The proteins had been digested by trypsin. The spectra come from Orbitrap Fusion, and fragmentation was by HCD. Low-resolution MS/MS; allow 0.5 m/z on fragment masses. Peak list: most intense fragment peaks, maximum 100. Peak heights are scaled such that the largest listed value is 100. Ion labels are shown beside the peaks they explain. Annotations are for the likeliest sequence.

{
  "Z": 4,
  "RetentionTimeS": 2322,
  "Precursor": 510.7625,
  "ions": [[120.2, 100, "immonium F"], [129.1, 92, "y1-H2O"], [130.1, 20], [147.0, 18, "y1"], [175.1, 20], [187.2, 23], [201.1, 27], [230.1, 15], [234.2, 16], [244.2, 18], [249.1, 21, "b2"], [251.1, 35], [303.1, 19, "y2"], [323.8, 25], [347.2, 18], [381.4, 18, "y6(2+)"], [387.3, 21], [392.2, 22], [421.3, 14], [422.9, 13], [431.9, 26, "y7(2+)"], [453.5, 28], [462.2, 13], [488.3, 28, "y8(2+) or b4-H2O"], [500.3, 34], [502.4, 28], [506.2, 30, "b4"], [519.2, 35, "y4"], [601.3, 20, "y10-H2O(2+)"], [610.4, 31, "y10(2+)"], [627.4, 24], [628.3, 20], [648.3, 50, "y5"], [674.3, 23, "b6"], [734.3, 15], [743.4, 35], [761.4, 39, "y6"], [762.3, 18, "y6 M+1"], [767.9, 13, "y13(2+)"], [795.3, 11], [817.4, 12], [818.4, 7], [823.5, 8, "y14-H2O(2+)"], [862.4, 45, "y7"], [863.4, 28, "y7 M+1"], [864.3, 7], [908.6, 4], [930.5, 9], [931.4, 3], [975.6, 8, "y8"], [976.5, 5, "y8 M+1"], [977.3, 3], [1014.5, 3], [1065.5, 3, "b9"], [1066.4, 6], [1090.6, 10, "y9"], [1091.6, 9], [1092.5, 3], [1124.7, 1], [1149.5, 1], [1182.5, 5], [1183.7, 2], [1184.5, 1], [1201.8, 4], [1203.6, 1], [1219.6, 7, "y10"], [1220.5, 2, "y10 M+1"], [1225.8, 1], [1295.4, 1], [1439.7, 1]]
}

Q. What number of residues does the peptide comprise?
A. Number of residues: 17.

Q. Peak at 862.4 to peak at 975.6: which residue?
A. A residue mass of 113.1, that of leucine or isoleucine (L/I), matches the observed gap of 113.2.

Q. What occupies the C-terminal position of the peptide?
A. Lysine, K.

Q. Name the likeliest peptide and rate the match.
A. FTKEPAFEDITLESERK
Certainty: confident, 99%
Other contenders: n/a